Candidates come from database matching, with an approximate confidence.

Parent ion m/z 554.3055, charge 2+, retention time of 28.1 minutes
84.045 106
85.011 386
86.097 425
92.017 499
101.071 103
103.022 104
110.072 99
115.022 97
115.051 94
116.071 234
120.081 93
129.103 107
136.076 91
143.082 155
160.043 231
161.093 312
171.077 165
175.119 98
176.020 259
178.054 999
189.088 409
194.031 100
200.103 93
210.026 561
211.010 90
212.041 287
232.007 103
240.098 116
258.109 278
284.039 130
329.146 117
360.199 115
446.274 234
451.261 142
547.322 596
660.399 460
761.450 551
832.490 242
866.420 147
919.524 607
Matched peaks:
175.119 y1
446.274 y4
547.322 y5
660.399 y6
761.450 y7
832.490 y8
919.524 y9
189.088 b2
451.261 y9-H2O++
171.077 b2-H2O
258.109 b3-H2O
329.146 b4-H2O
161.093 a2
86.097 immonium L/I
Top candidate: STSATLTGLTR
Probability: 99%
Other possibilities: none found
Mods: none
Formula: C45H82N14O18
Mass error: +3.0 ppm
Matched intensity: 46%
Bonds covered: 7 of 10
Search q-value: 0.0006
Species: Homo sapiens
Stretches of unproven order: S1-T2, G8-T10

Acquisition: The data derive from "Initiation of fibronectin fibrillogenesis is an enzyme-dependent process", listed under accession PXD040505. The sample comes from Homo sapiens. Proteins reduced with DTT, alkylated with iodoacetamide, trypsin digested in solution or in gel; C18 desalting; reverse-phase nanoLC on a Reprosil capillary; Q Exactive Plus or HF, positive mode, top 10 or top 18 HCD; MaxQuant or Andromeda search with lysine oxidation as a variable modification. Enzymatic digestion was performed using trypsin. The data were collected using HCD fragmentation.